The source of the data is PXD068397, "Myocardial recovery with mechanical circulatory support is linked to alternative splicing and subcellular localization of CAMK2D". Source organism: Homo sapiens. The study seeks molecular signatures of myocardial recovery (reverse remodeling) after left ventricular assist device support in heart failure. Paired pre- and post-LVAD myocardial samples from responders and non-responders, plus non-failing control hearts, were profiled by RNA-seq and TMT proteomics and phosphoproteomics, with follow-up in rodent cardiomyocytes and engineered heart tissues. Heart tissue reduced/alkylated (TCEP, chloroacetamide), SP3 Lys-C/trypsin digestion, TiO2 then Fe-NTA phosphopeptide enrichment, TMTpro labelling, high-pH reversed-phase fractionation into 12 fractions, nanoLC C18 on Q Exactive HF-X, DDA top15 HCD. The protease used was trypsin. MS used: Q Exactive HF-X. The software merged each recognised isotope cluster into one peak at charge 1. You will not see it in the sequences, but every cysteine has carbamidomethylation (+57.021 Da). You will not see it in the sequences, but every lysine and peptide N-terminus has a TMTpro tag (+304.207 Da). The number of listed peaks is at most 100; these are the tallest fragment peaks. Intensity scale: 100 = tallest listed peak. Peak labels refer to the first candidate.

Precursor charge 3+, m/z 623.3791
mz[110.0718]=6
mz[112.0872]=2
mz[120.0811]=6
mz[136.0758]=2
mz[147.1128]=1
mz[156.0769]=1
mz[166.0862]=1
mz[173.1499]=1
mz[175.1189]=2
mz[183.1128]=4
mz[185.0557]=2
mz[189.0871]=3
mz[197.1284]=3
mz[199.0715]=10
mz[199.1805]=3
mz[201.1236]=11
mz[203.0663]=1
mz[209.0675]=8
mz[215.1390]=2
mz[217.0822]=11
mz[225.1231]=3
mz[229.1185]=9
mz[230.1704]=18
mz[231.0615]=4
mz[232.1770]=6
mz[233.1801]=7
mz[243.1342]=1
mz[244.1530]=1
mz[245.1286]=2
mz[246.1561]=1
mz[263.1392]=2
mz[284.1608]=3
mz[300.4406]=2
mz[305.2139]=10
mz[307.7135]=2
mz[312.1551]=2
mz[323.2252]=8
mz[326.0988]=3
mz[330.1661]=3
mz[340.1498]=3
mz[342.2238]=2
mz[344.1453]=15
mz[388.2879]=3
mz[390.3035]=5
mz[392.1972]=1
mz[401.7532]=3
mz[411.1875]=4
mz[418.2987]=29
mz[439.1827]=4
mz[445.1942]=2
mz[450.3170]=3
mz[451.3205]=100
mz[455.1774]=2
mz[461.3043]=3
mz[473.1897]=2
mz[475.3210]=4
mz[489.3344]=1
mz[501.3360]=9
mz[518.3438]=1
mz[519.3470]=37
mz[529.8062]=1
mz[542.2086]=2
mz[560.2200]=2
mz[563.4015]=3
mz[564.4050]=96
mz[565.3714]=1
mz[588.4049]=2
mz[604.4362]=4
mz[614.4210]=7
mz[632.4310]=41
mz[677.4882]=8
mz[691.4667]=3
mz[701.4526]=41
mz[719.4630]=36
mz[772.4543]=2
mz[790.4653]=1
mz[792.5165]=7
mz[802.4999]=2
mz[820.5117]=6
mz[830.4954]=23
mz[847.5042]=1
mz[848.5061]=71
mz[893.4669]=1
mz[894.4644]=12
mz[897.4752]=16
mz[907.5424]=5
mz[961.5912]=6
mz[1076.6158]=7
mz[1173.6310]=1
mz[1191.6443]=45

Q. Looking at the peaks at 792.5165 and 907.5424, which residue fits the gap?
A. The observed gap, 115.0259, agrees with the residue mass of aspartate (D), 115.0269.

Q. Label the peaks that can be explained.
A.
y1 +K 451.32
y2 +I 564.41
y3 +I 677.49
y4 +D 792.52
y5 +D 907.54
b1 +L 418.30
b2 +T 519.35
b3 +L 632.43
b4 +S 719.46
b5 +E 848.51
b6 +L 961.59
b7 +D 1076.62
b8 +D 1191.64
b2-H2O 501.34
b3-H2O 614.42
b4-H2O 701.45
b5-H2O 830.50
b8-H2O 1173.63
a1 390.30
a3 604.44
a4 691.47
a5 820.51
int. LS-H2O 183.11
int. SE-CO 189.09
int. TL-H2O 197.13
int. SE-H2O 199.07
int. LS 201.12
int. DD-CO 203.07
int. TL 215.14
int. SE 217.08
int. EL-H2O 225.12
int. LD 229.12
int. DD 231.06
int. EL 243.13
int. LSE-H2O 312.16
int. LSE 330.17
int. LDD 344.15
int. SELD 445.19
int. ELDD 473.19
whole tag 305.21

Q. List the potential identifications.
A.
1. LTLSELDDIIK (confidence 0.99)

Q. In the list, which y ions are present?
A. y1, y2, y3, y4 and y5.

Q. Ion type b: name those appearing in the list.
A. b1, b2, b3, b4, b5, b6, b7 and b8.